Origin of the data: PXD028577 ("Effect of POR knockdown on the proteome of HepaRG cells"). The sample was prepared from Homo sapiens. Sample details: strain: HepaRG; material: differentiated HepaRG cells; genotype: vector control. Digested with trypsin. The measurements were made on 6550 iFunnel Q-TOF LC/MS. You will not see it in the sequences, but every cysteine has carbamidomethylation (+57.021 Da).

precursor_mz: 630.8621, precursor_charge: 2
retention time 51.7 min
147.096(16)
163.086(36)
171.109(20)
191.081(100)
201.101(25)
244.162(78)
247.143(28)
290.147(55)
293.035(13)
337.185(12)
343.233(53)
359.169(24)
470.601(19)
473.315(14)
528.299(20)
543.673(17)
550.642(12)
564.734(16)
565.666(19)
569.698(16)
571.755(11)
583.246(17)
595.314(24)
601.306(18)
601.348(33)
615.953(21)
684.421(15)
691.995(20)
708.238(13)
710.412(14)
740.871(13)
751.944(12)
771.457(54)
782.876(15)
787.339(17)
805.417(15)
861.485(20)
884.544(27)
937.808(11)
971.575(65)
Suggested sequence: (carb)-FVSISDLLVPK (moderate)
Interpreted peaks:
147.096(16) ?
163.086(36) a1
171.109(20) ?
191.081(100) b1
201.101(25) ?
244.162(78) y2
247.143(28) ?
290.147(55) b2
293.035(13) ?
337.185(12) ?
343.233(53) y3
359.169(24) b3-18
470.601(19) ?
473.315(14) ?
528.299(20) ?
543.673(17) ?
550.642(12) ?
564.734(16) ?
565.666(19) ?
569.698(16) ?
571.755(11) ?
583.246(17) ?
595.314(24) ?
601.306(18) ?
601.348(33) ?
615.953(21) ?
684.421(15) y6
691.995(20) ?
708.238(13) ?
710.412(14) ?
740.871(13) ?
751.944(12) ?
771.457(54) y7
782.876(15) ?
787.339(17) ?
805.417(15) b7
861.485(20) ?
884.544(27) y8
937.808(11) ?
971.575(65) y9